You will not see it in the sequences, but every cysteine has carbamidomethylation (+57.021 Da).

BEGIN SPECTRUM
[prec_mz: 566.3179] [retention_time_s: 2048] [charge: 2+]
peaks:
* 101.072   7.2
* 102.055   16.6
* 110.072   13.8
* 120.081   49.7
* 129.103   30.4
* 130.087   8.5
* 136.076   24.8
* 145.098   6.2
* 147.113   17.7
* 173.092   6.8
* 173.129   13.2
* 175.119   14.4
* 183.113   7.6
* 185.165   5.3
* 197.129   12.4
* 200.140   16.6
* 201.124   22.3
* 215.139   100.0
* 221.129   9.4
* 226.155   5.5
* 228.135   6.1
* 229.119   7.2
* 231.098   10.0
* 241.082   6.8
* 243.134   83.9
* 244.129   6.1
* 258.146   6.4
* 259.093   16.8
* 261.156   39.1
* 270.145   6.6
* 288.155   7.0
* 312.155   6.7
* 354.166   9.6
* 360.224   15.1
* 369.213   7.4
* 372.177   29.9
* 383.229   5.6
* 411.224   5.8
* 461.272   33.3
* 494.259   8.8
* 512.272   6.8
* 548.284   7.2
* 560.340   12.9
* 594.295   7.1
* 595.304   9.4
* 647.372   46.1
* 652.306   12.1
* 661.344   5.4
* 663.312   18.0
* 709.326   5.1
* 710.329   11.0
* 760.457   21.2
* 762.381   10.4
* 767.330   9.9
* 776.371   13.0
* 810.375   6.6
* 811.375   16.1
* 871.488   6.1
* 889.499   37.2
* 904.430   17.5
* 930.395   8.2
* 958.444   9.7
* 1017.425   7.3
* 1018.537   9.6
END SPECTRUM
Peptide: LEEISVTVNK
Reliability: very high
Modifications: none | Elemental formula: C49H86N12O18 | Intensity explained: 60% | Backbone bonds with an ion: 9 of 9 | Protein match: Serine hydroxymethyltransferase (LOC116294984, A0A6P8HQA2) | Protein positions: 369-378 | Observed mass: 1130.621 Da | Termini: one end was not made by the enzyme | Residues whose order the peaks leave open: none
Fragment assignments: [(147.113, "y1"), (261.156, "y2"), (360.224, "y3"), (461.272, "y4"), (560.340, "y5"), (647.372, "y6"), (760.457, "y7"), (889.499, "y8"), (1018.537, "y9"), (243.134, "b2"), (372.177, "b3"), (129.103, "y1-H2O"), (130.087, "y1-NH3"), (244.129, "y2-NH3"), (354.166, "b3-H2O"), (215.139, "a2"), (173.129, "int IS-CO"), (183.113, "int IS-H2O"), (201.124, "int IS"), (231.098, "int EE-CO"), (241.082, "int EE-H2O"), (259.093, "int EE"), (270.145, "int SVT-H2O"), (288.155, "int SVT"), (102.055, "imm(E)")]

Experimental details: The specimen is from Actinia fragacea. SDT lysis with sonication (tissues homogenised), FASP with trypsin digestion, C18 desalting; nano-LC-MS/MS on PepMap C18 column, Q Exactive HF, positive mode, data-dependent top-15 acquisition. Experimental condition: extract: SDT buffer protein extract, trypsin digest. Protease used: trypsin. Instrument used: Q Exactive HF. Fragmentation used: HCD.